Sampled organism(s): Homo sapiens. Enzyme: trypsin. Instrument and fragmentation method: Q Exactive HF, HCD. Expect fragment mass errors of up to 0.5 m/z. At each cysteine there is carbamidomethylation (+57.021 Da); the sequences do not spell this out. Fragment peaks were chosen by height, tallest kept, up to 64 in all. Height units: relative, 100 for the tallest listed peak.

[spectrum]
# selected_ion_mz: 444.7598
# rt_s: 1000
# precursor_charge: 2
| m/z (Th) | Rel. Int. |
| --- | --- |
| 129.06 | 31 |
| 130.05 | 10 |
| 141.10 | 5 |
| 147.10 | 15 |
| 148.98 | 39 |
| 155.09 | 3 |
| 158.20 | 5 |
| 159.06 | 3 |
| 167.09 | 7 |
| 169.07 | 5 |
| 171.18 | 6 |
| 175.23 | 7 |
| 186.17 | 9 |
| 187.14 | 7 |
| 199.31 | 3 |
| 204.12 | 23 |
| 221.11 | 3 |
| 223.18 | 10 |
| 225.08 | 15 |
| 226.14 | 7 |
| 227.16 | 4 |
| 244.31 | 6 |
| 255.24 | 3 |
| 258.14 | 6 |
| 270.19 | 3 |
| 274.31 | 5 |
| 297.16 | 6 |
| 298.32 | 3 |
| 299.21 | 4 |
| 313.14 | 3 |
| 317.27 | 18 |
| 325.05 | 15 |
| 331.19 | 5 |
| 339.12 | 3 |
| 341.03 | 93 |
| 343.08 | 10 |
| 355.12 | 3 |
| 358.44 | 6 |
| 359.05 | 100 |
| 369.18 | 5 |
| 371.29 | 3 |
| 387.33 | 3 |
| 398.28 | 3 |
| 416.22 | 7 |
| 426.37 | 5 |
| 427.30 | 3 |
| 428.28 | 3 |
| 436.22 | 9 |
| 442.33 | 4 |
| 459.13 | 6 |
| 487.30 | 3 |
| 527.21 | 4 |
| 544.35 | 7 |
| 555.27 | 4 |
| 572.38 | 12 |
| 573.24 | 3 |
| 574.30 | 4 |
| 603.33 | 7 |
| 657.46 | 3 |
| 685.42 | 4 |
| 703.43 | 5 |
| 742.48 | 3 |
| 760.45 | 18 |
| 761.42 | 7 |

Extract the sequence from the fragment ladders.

Charge 2+ and m/z 444.7598 put the neutral mass of the precursor at 887.505 Da.

y series from the C-terminal end, starting value H2O + H+ (19.018):
y1 147.10: +128.08 = K/Q
y2 204.12: +57.02 = G
y3 317.27: +113.15 = L/I
y5 487.30: +170.03 = maybe A + V, or G + L/I; order not shown
y6 574.30: +87.00 = S
y7 703.43: +129.13 = E
y8 760.45: +57.02 = G
The whole peptide (MH+) lies 128.06 above the last y ion, matching K/Q

From a start of one proton (1.007), the b ions read from the N-terminal end:
b2 186.17: +185.16 = maybe A + N, or G + K/Q; order not shown
b(n) 572.38: +386.21 = an unread stretch
Remaining mass between the last b ion and MH+ - H2O: 298.12 = an unread stretch

Putting the steps together: (K/Q)GES{170.03}LG(K/Q). This is not a full sequence. L = Leu or Ile.

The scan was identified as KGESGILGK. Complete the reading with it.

- GI: calculated 170.106, observed 170.03
Calculated mass 887.508 Da; observed 887.505 Da.

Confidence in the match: 99%
Peak assignments:
- 129.06: y1-H2O
- 147.10: y1
- 158.20: a2
- 169.07: b2-NH3
- 186.17: b2
- 204.12: y2
- 297.16: b3-H2O
- 299.21: y3-H2O
- 317.27: y3
- 487.30: y5
- 544.35: a6
- 555.27: b6-NH3
- 572.38: b6
- 573.24: b6 13C
- 574.30: y6
- 657.46: a7
- 703.43: y7
- 760.45: y8
- 761.42: y8 13C